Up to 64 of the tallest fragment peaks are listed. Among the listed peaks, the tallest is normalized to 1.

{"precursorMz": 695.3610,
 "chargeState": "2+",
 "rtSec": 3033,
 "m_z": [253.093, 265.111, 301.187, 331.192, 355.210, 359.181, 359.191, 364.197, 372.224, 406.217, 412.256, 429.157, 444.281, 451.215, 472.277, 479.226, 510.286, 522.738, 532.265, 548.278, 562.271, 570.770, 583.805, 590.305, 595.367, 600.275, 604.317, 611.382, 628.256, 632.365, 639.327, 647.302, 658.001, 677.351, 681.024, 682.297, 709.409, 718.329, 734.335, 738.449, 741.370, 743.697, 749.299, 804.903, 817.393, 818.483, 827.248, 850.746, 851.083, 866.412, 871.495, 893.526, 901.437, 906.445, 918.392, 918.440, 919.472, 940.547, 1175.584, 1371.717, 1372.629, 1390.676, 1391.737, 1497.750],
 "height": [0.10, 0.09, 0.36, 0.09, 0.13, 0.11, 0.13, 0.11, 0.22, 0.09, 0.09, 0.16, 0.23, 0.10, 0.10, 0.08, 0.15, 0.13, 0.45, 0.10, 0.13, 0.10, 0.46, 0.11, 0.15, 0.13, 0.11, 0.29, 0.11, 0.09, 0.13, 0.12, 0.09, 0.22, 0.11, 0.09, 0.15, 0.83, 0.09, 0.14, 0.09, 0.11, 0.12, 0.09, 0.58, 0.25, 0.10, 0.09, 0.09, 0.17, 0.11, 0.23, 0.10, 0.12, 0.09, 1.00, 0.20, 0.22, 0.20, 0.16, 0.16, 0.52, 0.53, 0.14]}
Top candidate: LTSGLTVADWNGR
P(correct): 99%
Other candidates: none close
Mods: none
Monoisotopic mass: 1388.7048 Da
Precursor mass error: +1.9 ppm
Explained intensity: 31%
Cleavages seen: 7 of 12
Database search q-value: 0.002
Order not fixed by the main ion series: L1-T2, S3-G4, W10-R13
Ions assigned:
532.265	y4
647.302	y5
718.329	y6
817.393	y7
918.440	y8
1175.584	y11
359.191	b4
472.277	b5
451.215	y8-17^2+
444.281	a5

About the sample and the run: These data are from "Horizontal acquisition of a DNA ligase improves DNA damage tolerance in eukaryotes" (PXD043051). Sampled organism(s): Adineta vaga. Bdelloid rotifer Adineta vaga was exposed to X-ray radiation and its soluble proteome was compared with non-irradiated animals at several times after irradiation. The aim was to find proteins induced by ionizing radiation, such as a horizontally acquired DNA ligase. Digested with trypsin. Analysis was carried out on timsTOF Pro.